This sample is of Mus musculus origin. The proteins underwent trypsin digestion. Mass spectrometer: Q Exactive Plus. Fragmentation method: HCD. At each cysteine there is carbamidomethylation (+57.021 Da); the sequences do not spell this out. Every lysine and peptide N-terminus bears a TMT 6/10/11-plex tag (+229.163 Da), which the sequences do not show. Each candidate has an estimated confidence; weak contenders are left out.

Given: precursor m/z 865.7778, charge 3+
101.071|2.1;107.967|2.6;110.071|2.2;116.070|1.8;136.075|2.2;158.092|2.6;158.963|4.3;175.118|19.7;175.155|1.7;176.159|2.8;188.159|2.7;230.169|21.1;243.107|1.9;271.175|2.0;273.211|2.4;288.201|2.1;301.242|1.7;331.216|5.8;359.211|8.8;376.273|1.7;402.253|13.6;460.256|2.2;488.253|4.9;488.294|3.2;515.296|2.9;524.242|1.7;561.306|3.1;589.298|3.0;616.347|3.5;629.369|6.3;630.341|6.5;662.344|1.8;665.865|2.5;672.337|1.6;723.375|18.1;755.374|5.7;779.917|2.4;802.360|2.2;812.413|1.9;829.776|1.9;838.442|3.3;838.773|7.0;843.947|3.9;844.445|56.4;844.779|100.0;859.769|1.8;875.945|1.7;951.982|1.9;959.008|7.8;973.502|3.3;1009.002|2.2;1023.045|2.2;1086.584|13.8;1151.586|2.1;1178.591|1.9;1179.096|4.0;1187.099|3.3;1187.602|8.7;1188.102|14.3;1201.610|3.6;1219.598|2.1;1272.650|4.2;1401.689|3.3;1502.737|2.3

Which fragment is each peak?
- 175.118: y1
- 288.201: y2
- 629.369: y5
- 973.502: y8
- 1086.584: y9
- 1201.610: y10
- 1272.650: y11
- 1401.689: y12
- 1502.737: y13
- 359.211: b1
- 488.253: b2
- 589.298: b3
- 662.344: b7^2+
- 755.374: b9^2+
- 875.945: b11^2+
- 158.092: y1-NH3
- 271.175: y2-NH3
- 672.337: b4-CH4SO
- 331.216: a1
- 460.256: a2
- 561.306: a3
- 844.445: p-CH4SO^3+
- 859.769: p-H2O^3+
- 101.071: imm. Q
- 230.169: cleaved tag
- 844.779: p-CH4SO^3+ 13C

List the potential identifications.
- EETM(ox)KTEADLQSENQVLR | high

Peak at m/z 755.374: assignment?
Assignment for m/z 755.374: b9^2+, i.e. the first 9 residues (EETMKTEAD), charge 2+.

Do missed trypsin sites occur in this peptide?
1 in total, after K5.

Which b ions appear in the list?
b1, b2, b3, b7, b9 and b11.